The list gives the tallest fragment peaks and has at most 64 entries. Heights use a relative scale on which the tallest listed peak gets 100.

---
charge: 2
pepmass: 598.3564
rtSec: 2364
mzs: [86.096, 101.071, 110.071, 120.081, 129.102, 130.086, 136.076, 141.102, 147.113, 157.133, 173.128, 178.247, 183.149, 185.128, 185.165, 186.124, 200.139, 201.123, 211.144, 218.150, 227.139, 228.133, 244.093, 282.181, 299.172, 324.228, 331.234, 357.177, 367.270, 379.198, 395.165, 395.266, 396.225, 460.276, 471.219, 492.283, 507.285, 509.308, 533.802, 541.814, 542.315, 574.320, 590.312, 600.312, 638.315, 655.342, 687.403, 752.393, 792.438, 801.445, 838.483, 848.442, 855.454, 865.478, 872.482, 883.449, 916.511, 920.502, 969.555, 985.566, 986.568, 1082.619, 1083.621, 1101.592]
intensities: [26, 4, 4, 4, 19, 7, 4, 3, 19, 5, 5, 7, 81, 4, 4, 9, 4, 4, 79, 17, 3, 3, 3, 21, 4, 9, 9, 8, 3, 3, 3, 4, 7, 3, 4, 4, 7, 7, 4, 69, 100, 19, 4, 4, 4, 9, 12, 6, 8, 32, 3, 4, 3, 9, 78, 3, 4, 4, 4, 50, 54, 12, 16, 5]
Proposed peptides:
1. LPLANINELAK: 99%
PTMs: none
Chemical formula: C54H94N14O16
Share of listed intensity explained: 76%
Bond coverage: 10 of 10
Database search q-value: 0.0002
Precursor neutral mass: 1194.698 Da
Specificity: one end was not made by the enzyme
Residues the ladder does not order: none
Fragment assignments:
a2 183.15
b2 211.14
y8 872.48
y10^2+ 541.81
y9 isotope 986.57
y9 985.57
y7 801.45
imm. L/I 86.10
PLA internal 282.18
y1-H2O 129.10
y5 574.32
y1 147.11
y2 218.15
y10 isotope 1083.62
y10 1082.62
y6 687.40
b8 865.48
y3 331.23
b3 324.23
INE internal 357.18
y1-NH3 130.09
PLAN internal 396.23
b5 509.31
LA-CO internal 157.13
LAN internal 299.17
y2-H2O 200.14
NINE internal 471.22
b4 395.27
LA internal 185.13
y2-NH3 201.12
b5-NH3 492.28
NI internal 228.13
a4 367.27
y4 460.28
NE internal 244.09
y8-NH3 855.45

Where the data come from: Species sampled: Prevotella intermedia ATCC 25611 = DSM 20706. Sample details: strain: ATCC 25611. Proteolysis: trypsin. The data come from Orbitrap Fusion Lumos.